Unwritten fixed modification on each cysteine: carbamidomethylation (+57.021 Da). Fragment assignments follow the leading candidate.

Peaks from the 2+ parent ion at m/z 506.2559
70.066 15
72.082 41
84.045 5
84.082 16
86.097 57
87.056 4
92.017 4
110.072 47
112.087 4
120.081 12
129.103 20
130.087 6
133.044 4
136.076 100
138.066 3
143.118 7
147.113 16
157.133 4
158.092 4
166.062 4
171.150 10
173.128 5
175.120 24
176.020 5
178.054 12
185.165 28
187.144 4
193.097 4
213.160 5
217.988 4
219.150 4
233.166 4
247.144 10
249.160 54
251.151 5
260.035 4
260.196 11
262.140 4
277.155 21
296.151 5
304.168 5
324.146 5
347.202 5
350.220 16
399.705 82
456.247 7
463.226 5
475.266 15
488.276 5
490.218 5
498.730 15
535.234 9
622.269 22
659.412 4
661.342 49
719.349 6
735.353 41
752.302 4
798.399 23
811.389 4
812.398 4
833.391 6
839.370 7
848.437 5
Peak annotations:
* 147.11 = y1+ +K
* 262.14 = y2+ +D
* 535.23 = y5+ +GSE
* 622.27 = y6+ +S
* 735.35 = y7+ +L
* 848.44 = y8+ +L
* 277.16 = b2+ +YL
* 129.10 = y1-H2O+
* 130.09 = y1-NH3+
* 249.16 = a2+
* 84.05 = imm. E-H2O
* 84.08 = imm. K-NH3
* 86.10 = imm. L/I
* 136.08 = imm. Y
Best match: YLLSGSEDK
Assignment confidence: confident, 99%
Elemental formula: C44H70N10O17
Calculated monoisotopic mass: 1010.4920 Da
Explained intensity: 40%
Bond coverage: 6 of 8
From protein: SAGA complex/transcription factor TFIID complex subunit TAF5 (TAF5, P38129)
Observed mass: 1010.497 Da

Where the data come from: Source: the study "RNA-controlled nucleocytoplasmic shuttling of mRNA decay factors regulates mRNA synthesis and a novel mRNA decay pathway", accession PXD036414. organism=Saccharomyces cerevisiae. Experimental condition: treatment: anti-FLAG pull-down (bait Xrn1-FLAG); extract: SDS-PAGE in-gel tryptic digest. The sample was digested using trypsin. MS/MS on Q Exactive, fragmentation by HCD.